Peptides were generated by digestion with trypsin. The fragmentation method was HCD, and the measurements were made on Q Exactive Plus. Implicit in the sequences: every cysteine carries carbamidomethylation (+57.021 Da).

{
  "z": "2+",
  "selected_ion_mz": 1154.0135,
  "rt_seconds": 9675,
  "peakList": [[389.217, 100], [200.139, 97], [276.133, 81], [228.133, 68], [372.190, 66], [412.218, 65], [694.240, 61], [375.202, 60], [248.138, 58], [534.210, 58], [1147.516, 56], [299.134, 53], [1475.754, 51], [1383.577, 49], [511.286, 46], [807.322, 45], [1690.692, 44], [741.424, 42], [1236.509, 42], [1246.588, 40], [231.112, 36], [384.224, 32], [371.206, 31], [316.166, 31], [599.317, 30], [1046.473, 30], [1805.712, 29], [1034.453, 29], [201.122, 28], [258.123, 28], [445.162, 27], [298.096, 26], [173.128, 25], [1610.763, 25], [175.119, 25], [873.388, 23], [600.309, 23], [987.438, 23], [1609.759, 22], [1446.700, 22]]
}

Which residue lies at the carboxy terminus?
A (alanine).

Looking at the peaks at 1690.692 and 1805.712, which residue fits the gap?
Difference 115.020, in line with aspartate (D) (residue mass 115.027).

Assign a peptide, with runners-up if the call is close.
QFLLDSGYFSDNILCHFCA
Confidence: very high, 99%
Lower-ranked matches: none

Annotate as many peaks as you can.
200.139,int NI-CO
228.133,int NI
248.138,a2
258.123,b2-H2O
276.133,b2
298.096,int CH
371.206,b3-H2O
372.190,b3-NH3
389.217,b3
445.162,int CHF
534.210,y4
599.317,b5-H2O
694.240,y5
807.322,y6
1034.453,y8
1236.509,y10
1383.577,y11
1690.692,y14
1805.712,y15

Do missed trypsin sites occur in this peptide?
Zero.

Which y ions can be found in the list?
y4, y5, y6, y8, y10, y11, y14 and y15.

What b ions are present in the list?
b2 and b3.